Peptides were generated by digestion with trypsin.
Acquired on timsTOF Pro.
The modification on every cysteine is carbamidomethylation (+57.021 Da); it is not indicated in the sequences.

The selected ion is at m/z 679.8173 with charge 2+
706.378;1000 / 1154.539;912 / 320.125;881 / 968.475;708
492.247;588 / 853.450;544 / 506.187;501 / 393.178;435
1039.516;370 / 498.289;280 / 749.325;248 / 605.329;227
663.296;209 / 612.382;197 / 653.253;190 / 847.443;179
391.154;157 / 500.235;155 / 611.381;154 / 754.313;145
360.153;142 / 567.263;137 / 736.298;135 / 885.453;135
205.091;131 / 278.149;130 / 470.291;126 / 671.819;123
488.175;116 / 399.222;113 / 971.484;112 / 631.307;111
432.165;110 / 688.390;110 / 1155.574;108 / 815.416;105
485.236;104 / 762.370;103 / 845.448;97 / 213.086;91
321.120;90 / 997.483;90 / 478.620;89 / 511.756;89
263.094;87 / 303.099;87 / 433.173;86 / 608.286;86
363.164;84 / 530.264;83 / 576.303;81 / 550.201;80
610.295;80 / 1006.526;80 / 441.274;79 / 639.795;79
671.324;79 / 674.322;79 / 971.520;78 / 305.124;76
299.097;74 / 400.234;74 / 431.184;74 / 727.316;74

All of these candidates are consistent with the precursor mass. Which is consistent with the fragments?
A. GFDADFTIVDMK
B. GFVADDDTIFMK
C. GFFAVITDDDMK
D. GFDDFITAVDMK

Best fit: A

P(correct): 99%
Peaks accounted for: 278.149 (y2); 320.125 (b3); 363.164 (a4); 391.154 (b4); 393.178 (y3); 488.175 (b5-H2O); 492.247 (y4); 506.187 (b5); 511.756 (y9-NH3++); 605.329 (y5); 653.253 (b6); 706.378 (y6); 736.298 (b7-H2O); 754.313 (b7); 853.450 (y7); 968.475 (y8); 1039.516 (y9); 1154.539 (y10)